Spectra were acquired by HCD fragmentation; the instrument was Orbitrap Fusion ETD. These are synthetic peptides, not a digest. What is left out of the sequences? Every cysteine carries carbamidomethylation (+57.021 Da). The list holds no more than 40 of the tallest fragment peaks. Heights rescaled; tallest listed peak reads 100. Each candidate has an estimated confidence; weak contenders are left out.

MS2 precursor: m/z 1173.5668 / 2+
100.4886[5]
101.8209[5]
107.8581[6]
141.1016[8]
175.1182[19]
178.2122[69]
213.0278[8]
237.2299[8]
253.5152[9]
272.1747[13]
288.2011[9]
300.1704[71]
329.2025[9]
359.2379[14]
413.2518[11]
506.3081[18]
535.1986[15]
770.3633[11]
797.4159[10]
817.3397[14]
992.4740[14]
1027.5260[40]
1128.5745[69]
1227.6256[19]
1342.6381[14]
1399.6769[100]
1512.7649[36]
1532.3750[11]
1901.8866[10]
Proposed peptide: LWLCNM(+15.99)IGDVTTEQYFALR
Match probability: 0.99
Other possibilities: none
Elemental formula: C105H160N26O31S2
Precursor error: +0.3 ppm
Share of listed intensity explained: 75%
Explained peaks: {"y1+": 175.1182, "a2+": 272.1747, "y2+": 288.2011, "b2+": 300.1704, "y3+": 359.2379, "b3+": 413.2518, "y4+": 506.3081, "int. LCNM(+15.99)": 535.1986, "b6-CH4SO+": 770.3633, "y6+": 797.4159, "b6-NH3+": 817.3397, "y8+": 1027.5260, "y9+": 1128.5745, "y10+": 1227.6256, "y11+": 1342.6381, "y12+": 1399.6769, "y13+": 1512.7649}